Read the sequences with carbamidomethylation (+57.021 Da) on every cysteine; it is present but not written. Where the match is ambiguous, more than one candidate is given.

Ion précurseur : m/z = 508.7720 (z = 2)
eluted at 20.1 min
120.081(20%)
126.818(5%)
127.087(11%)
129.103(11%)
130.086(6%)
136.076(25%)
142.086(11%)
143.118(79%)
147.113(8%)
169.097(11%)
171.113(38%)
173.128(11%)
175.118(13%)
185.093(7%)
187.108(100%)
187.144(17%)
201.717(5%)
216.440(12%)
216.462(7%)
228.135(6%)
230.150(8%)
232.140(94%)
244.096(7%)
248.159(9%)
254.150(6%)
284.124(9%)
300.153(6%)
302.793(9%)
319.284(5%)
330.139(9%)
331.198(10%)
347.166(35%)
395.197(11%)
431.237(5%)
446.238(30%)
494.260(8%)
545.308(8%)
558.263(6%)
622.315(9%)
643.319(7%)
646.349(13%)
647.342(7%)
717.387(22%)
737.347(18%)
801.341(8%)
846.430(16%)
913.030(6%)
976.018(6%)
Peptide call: AVEATVVN[Deamidated]GR, probability 0.99
Chemical formula: C42H73N13O16
Monoisotopic mass: 1015.5298 Da
Intensity explained: 46%
Bonds covered: 8 of 9
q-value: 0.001
Protein match: Uncharacterized protein (PROFUN_04904, A0A2P6NF72)
Protein positions: 492-501
Organism: Planoprotostelium fungivorum
Measured neutral mass: 1015.529 Da
Order not fixed by the main ion series: A1-V2
Fragment matches: 143.12: a2, 171.11: b2, 175.12: y1, 232.14: y2, 300.15: b3, 330.14: y3-NH3, 347.17: y3, 446.24: y4, 545.31: y5, 646.35: y6, 717.39: y7, 846.43: y8

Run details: The digestion used trypsin. Instrument of acquisition: Q Exactive HF.